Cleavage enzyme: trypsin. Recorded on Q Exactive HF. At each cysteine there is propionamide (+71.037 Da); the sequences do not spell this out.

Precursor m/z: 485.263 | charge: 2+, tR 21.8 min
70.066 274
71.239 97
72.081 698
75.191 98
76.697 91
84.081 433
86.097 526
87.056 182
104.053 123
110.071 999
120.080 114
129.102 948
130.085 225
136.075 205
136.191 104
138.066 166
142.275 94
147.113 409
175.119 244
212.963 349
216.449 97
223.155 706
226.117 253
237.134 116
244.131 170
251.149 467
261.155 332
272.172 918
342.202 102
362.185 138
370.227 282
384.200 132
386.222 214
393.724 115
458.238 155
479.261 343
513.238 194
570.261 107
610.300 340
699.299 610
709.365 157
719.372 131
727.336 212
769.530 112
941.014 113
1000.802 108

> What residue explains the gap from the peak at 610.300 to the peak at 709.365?
Observed difference: 99.065. Matching residue: valine (V). Residue mass: 99.068.

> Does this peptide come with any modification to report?
No, nothing to report.

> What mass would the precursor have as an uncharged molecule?
Take the m/z, subtract 1.00728, multiply what remains by 2, and you get 968.511 Da.

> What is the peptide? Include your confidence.
HIEVMVNK [secure]

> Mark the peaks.
72.081: V immonium, 84.081: K-NH3 immonium, 86.097: L/I immonium, 87.056: N immonium, 104.053: M immonium, 110.071: H immonium, 129.102: y1-H2O, 130.085: y1-NH3, 147.113: y1, 223.155: a2, 244.131: y2-NH3, 251.149: b2, 261.155: y2, 342.202: IEV internal, 362.185: b3-H2O, 479.261: b4, 610.300: b5, 709.365: b6, 719.372: y6

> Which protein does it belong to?
Sterol carrier protein 2 (SCP2, P07857), residues 142 to 149.